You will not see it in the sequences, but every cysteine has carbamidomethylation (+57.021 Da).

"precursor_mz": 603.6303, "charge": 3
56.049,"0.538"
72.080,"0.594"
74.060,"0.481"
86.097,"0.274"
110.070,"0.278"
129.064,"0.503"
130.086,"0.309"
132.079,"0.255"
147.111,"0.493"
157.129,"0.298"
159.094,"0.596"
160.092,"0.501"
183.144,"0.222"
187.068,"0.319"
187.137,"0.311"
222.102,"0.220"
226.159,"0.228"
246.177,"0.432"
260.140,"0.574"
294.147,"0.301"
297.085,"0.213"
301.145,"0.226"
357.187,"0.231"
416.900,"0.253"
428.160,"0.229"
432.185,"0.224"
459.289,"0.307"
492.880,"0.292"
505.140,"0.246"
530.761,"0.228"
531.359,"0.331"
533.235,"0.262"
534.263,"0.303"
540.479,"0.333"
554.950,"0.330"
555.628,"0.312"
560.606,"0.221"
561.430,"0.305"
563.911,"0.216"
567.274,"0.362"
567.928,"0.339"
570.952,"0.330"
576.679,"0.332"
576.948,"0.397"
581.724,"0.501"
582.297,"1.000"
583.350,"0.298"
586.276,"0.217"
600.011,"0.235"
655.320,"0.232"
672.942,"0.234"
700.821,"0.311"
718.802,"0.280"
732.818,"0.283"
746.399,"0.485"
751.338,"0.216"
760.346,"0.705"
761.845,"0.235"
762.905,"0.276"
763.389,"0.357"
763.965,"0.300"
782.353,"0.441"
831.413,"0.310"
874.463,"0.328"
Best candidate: M[Oxidation]HDIVHWQGTENVVK (confidence 98%)
Chemical formula: C79H121N23O24S; Precursor error: +0.8 ppm; Cleavages seen: 8 of 14; Organism: Haloferax mediterranei; Measured neutral mass: 1807.869 Da
Peak annotations: 72.080 is imm V, 74.060 is y1++, 86.097 is imm L/I, 110.070 is imm H, 130.086 is y1-NH3, 147.111 is y1, 159.094 is imm W, 246.177 is y2, 459.289 is y4, 582.297 is precursor-CH4SO+++, 732.818 is b12++, 746.399 is y7, 762.905 is y13++, 782.353 is b13++, 831.413 is y14++, 874.463 is y8

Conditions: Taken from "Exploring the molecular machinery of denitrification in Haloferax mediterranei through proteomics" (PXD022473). This one is from Haloferax mediterranei ATCC 33500. Recorded for this sample: strain: R-4 (ATCC 33500); material: membrane fraction (detergent micelles); genotype: wild type; treatment: anaerobic with 50 mM nitrate (denitrifying); time: 6 days anaerobic incubation; medium: 20% salt water with 0.5% yeast extract; extract: Triton X-100 solubilised membrane proteins; method: reversed-phase peptide LC, positive ESI QTOF, Auto MS/MS. Digestion protease: trypsin. Fragmentation: CID.